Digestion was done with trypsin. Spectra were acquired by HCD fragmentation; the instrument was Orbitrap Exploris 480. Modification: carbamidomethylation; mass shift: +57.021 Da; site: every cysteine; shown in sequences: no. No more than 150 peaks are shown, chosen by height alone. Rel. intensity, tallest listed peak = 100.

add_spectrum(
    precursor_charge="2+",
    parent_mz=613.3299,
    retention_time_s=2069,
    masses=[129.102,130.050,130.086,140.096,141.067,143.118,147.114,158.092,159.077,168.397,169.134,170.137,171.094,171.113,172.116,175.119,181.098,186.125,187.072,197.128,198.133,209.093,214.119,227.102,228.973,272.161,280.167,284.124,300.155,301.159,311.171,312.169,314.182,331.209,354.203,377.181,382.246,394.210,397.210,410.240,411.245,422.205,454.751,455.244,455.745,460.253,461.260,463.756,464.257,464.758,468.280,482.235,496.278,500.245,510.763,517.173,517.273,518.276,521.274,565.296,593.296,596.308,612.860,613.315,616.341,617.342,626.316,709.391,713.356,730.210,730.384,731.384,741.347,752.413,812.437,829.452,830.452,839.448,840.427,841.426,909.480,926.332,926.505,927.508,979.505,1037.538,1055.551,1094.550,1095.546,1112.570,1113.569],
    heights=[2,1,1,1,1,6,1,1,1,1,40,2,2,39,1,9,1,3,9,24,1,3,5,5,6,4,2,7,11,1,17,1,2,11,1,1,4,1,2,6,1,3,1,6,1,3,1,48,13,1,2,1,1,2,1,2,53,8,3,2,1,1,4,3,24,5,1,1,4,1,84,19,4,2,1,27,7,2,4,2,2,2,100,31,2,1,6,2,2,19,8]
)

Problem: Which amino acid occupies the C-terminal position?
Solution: Arginine [R].

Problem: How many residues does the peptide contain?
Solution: 12 residues.

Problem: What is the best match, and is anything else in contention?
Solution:
* LGEPVNVGEGVR - 99%

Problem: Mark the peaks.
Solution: 926.505: y9, 730.384: y7, 517.273: y5, 463.756: y9++, 169.134: int(PV-CO), 171.113: b2, 927.508: y9 13C, 829.452: y8, 616.341: y6, 197.128: int(PV), 731.384: y7 13C, 1112.570: y11, 311.171: int(PVN), 464.257: y9++ 13C, 331.209: y3, 300.155: b3, 175.119: y1, 187.072: int(GE), 1113.569: y11 13C, 518.276: y5 13C, 830.452: y8 13C, 284.124: int(GEP), 455.244: y9-NH3++, 1055.551: y10, 143.118: a2, 410.240: int(PVNV), 214.119: int(VN), 617.342: y6 13C, 227.102: int(EP), 713.356: y7-NH3, 272.161: a3, 186.125: int(VN-CO), 460.253: y4, 209.093: int(EP-H2O), 397.210: b4, 500.245: y5-NH3, 170.137: int(PV-CO) 13C, 314.182: y3-NH3, 1094.550: y11-H2O, 1095.546: y11-H2O 13C, 909.480: y9-NH3, 468.280: a5, 596.308: int(PVNVGE), 496.278: b5, 455.745: y9-NH3++ 13C, 593.296: b6-NH3, 454.751: y9-H2O++, 464.758: y9++ 13C2, 198.133: int(PV) 13C, 1037.538: y10-H2O, 159.077: int(GE-CO), 301.159: b3 13C, 158.092: y1-NH3, 709.391: b7, 172.116: b2 13C, 411.245: int(PVNV) 13C, 461.260: y4 13C